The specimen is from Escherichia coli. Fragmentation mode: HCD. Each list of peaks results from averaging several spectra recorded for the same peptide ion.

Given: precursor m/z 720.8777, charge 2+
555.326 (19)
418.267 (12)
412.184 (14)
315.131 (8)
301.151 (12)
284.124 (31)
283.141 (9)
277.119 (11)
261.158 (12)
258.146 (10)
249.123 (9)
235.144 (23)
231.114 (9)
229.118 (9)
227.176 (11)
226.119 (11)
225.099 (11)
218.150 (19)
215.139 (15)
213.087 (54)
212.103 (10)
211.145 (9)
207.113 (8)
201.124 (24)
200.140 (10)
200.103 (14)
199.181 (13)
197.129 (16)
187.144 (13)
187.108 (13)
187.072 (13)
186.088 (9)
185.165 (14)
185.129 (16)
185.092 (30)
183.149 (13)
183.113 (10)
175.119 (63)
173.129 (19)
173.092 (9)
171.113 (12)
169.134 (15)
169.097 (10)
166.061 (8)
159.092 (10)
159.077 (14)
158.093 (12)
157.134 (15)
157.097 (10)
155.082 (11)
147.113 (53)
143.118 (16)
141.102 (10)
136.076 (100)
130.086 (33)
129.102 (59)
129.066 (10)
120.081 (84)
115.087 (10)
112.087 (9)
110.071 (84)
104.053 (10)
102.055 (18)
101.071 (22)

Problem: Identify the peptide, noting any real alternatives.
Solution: PDAQFEVVHSLAK
Chance of being right: 99%
Close rivals: -

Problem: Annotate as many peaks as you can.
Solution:
y1	147.113
y2	218.150
y4	418.267
y5	555.326
b2	213.087
b3	284.124
b4	412.184
y1-H2O	129.102
y1-NH3	130.086
y2-H2O	200.140
y2-NH3	201.124
a2	185.092
DAQ internal	315.131
immonium Q	101.071
immonium E	102.055
immonium H	110.071
immonium F	120.081

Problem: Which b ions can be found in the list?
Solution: b2, b3 and b4.